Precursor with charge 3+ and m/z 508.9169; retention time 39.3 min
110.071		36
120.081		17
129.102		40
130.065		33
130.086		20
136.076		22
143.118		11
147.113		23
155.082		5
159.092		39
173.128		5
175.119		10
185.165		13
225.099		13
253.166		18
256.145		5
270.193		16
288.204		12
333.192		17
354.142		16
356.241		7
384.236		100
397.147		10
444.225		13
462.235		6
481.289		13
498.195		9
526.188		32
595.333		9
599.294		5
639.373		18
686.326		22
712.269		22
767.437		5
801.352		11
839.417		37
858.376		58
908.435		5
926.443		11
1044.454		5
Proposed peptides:
#1 LRNPWGDSHEWK (confidence 0.99)
Precursor error: +1.3 ppm
Matched intensity: 70%
Bond coverage: 10 of 11
Neutral mass: 1523.729 Da
Stretches of unproven order: L1-R2
Interpreted peaks: 384.236 is b3, 858.376 is y7, 129.102 is y1-H2O, 159.092 is Imm-W, 839.417 is b7, 110.071 is Imm-H, 147.113 is y1, 686.326 is y5, 130.086 is y1-NH3, 253.166 is b2-NH3, 333.192 is y2, 270.193 is b2, 354.142 is SHE internal, 481.289 is b4, 444.225 is y3-H2O, 225.099 is SH internal, 926.443 is b8, 801.352 is y6, 397.147 is GDSH internal, 356.241 is a3, 462.235 is y3, 908.435 is b8-H2O, 599.294 is y4, 1044.454 is y8

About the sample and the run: Biological source: Schistosoma mansoni. Sample details: material: esophageal fragment; time: adult, 45 days after mouse infection. The protease used was trypsin.